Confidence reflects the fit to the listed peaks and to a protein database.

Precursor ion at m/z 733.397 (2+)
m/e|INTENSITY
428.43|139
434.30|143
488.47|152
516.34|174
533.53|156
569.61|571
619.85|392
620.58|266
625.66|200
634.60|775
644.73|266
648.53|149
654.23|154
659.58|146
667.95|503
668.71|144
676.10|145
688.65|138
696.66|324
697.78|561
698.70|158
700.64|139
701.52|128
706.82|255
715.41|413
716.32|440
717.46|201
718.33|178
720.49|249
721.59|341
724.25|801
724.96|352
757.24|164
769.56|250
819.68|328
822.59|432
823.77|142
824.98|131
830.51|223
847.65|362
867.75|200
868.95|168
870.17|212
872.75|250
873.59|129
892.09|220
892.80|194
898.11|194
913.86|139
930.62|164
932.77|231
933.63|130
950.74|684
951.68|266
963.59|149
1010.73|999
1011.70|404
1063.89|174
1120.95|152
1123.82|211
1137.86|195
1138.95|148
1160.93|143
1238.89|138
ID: VVFGIQSSTLQMR
Probability correct: 99%
Other contenders: -
PTMs: none; Elemental formula: C64H108N18O19S; Calculated monoisotopic mass: 1464.7759 Da; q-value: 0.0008; Order not shown by the fragments: T9-L10, M12-R13
Ion assignments:
- 724.25: p-H2O(2+)
- 634.60: y11(2+)
- 950.74: y8
- 822.59: y7
- 644.73: b6
- 951.68: y8+i
- 516.34: b5
- 1063.89: y9
- 488.47: a5
- 1120.95: y10
- 648.53: y5
- 1160.93: b11
- 434.30: y3
- 823.77: y7+i

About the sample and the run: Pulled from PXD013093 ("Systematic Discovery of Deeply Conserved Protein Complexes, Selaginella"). Sample from Selaginella moellendorffii. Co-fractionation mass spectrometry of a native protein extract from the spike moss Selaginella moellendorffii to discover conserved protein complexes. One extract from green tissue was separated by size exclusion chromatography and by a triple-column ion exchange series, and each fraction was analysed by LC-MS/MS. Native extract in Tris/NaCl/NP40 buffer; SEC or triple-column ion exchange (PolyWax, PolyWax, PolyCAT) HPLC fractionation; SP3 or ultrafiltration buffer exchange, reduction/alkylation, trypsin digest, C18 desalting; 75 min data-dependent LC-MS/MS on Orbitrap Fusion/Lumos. Sample details: run type: fraction series; material: green tissue; extract: native protein extract, size exclusion chromatography; fraction: SEC fraction 04. Enzyme used for proteolysis: trypsin. Which instrument? Orbitrap Fusion Lumos. Fragment masses are of low resolution, good to about 0.5 m/z.